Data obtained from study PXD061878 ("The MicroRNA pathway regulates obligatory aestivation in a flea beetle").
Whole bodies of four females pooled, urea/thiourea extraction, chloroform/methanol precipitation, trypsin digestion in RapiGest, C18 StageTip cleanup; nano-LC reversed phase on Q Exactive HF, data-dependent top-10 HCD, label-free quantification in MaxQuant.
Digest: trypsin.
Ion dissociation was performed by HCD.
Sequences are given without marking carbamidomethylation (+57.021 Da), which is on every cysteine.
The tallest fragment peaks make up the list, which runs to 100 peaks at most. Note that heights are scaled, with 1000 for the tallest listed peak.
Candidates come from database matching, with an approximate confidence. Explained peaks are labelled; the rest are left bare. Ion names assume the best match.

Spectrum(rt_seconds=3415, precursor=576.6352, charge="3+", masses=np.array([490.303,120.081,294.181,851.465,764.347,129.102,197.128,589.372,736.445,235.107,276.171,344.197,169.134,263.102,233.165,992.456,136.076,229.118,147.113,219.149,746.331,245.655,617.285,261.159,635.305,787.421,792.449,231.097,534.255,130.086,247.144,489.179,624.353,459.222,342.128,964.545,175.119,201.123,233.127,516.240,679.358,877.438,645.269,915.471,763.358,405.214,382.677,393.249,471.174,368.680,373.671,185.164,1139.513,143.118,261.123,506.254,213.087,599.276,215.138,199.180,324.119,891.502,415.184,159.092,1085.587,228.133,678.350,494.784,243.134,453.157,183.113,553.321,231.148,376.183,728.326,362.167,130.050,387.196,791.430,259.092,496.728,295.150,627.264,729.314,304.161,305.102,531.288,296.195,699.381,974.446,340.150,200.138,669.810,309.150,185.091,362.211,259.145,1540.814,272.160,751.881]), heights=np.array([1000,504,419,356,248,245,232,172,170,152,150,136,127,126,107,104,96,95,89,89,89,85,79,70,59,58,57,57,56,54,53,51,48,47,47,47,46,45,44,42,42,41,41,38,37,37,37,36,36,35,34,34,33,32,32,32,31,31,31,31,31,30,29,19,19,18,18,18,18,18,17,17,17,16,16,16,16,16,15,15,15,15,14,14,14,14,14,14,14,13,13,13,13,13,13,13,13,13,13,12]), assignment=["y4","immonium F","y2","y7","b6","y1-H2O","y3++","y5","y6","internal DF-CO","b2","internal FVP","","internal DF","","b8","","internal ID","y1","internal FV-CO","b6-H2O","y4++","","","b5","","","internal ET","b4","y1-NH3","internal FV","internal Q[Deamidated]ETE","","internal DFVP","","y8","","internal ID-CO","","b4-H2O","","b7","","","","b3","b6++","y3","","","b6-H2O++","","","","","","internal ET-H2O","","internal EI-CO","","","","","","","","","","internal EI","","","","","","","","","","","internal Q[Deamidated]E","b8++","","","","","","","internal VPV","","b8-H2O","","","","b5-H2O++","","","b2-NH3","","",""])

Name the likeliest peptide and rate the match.
FKQ[Deamidated]ETEIDFVPVFK
Confidence: firm

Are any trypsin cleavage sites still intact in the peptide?
1; cleavage was missed after K2.